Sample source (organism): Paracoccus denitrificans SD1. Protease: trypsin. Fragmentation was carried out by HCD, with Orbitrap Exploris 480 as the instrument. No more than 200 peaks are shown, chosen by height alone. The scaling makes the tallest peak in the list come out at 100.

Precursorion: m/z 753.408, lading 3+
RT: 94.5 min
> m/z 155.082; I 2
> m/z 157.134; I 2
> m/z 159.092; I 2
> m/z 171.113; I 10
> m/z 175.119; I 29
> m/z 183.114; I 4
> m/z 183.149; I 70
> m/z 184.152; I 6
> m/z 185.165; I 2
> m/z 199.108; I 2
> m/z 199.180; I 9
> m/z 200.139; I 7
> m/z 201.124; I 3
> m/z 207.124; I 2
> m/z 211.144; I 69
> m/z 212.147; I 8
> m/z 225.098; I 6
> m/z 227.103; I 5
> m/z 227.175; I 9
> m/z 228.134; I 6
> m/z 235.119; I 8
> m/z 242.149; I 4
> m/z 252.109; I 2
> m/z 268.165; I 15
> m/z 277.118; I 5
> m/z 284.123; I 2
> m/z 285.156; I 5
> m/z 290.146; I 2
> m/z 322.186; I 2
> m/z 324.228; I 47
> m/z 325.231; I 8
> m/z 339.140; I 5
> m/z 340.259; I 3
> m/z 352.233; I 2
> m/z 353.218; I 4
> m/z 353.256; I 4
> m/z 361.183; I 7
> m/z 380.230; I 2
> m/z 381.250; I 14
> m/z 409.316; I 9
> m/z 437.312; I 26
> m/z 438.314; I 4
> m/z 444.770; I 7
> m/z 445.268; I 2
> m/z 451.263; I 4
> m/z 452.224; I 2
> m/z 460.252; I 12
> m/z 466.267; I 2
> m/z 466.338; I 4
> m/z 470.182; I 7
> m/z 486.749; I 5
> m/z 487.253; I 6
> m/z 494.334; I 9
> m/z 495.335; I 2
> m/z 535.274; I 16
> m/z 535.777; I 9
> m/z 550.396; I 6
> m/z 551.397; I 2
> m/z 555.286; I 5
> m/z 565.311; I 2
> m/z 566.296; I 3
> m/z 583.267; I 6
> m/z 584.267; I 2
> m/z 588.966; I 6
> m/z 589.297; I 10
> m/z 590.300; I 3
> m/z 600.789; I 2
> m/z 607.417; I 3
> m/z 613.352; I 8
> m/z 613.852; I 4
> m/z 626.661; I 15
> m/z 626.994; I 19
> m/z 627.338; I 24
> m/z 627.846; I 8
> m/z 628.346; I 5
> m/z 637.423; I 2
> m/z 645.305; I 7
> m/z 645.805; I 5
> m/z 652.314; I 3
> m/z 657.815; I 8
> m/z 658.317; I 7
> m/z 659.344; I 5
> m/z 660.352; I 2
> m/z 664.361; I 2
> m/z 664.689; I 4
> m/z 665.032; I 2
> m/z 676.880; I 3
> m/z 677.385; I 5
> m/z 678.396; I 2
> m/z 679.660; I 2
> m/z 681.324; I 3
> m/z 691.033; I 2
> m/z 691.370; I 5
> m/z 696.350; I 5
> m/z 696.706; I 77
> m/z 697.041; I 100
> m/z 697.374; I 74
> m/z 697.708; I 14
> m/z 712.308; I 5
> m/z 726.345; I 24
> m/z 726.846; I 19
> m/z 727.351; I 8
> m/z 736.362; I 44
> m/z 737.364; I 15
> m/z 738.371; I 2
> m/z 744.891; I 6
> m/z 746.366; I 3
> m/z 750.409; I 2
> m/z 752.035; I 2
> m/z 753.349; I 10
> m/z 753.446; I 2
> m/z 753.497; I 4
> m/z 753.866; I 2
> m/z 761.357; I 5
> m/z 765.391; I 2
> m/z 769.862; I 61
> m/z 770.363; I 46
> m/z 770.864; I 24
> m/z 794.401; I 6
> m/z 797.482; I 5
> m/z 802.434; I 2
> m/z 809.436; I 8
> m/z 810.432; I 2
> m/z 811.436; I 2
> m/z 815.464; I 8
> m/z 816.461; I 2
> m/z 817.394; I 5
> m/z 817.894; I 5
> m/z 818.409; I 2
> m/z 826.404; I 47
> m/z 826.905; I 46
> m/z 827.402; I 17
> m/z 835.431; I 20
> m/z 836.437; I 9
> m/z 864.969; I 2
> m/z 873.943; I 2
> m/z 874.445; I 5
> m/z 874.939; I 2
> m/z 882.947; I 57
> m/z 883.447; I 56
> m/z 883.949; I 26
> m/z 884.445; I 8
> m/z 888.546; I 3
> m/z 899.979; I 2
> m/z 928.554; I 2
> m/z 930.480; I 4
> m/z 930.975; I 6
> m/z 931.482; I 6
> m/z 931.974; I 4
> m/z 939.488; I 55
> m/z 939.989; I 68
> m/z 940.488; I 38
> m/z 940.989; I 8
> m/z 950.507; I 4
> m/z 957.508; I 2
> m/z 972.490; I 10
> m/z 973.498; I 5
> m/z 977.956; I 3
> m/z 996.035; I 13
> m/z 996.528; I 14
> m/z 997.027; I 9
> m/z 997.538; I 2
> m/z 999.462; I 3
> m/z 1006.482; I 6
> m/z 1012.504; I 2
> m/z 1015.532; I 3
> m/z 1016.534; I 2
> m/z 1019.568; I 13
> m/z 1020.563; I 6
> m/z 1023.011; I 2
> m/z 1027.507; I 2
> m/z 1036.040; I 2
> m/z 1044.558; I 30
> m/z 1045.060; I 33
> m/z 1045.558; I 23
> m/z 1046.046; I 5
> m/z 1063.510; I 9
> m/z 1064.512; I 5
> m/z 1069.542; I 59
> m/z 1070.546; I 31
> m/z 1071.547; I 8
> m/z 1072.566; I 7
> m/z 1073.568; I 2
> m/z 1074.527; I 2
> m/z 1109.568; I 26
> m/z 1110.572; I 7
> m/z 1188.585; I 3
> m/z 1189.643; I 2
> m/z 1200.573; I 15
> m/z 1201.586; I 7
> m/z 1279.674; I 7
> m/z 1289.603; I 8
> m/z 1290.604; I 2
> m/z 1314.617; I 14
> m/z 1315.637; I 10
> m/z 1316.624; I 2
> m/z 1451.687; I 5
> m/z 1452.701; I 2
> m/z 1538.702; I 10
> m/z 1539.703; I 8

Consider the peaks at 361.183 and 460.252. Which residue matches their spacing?
A gap of 99.069 fits valine (V), residue mass 99.068.

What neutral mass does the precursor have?
2257.202 Da, from (m/z − 1.00728) × 3.

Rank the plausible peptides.
GIPIILISHNMPHVFEVADR (confidence 0.99)

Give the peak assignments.
171.113	b2
175.119	y1
183.114	internal IS-18
183.149	internal IP-28
184.152	internal IP-28 isotope
199.180	internal II-28
201.124	internal IS
207.124	internal PH-28
211.144	internal IP
212.147	internal IP isotope
225.098	internal SH
227.175	internal II
235.119	internal PH
252.109	internal HN
268.165	b3
277.118	internal FE
290.146	y2
324.228	internal IPI
325.231	internal IPI isotope
339.140	internal SHN
340.259	internal IIL
353.256	a4
361.183	y3
381.250	b4
437.312	internal IPII
438.314	internal IPII isotope
451.263	internal LISH
452.224	internal ISHN
460.252	y4
466.338	a5
470.182	internal SHNM
486.749	y8^2+
487.253	y8^2+ isotope
494.334	b5
495.335	b5 isotope
535.274	y9^2+
535.777	y9^2+ isotope
550.396	internal PIILI
551.397	internal PIILI isotope
589.297	y5
590.300	y5 isotope
600.789	y10^2+
607.417	b6
657.815	y11^2+
658.317	y11^2+ isotope
696.706	y18^3+
697.041	y18^3+ isotope
697.374	y18^3+ 2nd isotope
697.708	y18^3+ 3rd isotope
726.345	y12^2+
726.846	y12^2+ isotope
727.351	y12^2+ 2nd isotope
736.362	y6
737.364	y6 isotope
738.371	y6 2nd isotope
769.862	y13^2+
770.363	y13^2+ isotope
770.864	y13^2+ 2nd isotope
817.394	y14-18^2+
817.894	y14-17^2+
818.409	y7-17
826.404	y14^2+
826.905	y14^2+ isotope
827.402	y14^2+ 2nd isotope
835.431	y7
836.437	y7 isotope
873.943	y15-18^2+
882.947	y15^2+
883.447	y15^2+ isotope
883.949	y15^2+ 2nd isotope
884.445	y15^2+ 3rd isotope
899.979	b16^2+
930.480	y16-18^2+
930.975	y16-17^2+
931.482	y16-17^2+ isotope
939.488	y16^2+
939.989	y16^2+ isotope
940.488	y16^2+ 2nd isotope
940.989	y16^2+ 3rd isotope
972.490	y8
973.498	y8 isotope
996.035	y17^2+
1036.040	y18-17^2+
1044.558	y18^2+
1045.060	y18^2+ isotope
1045.558	y18^2+ 2nd isotope
1069.542	y9
1070.546	y9 isotope
1071.547	y9 2nd isotope
1200.573	y10
1201.586	y10 isotope
1314.617	y11
1451.687	y12
1452.701	y12 isotope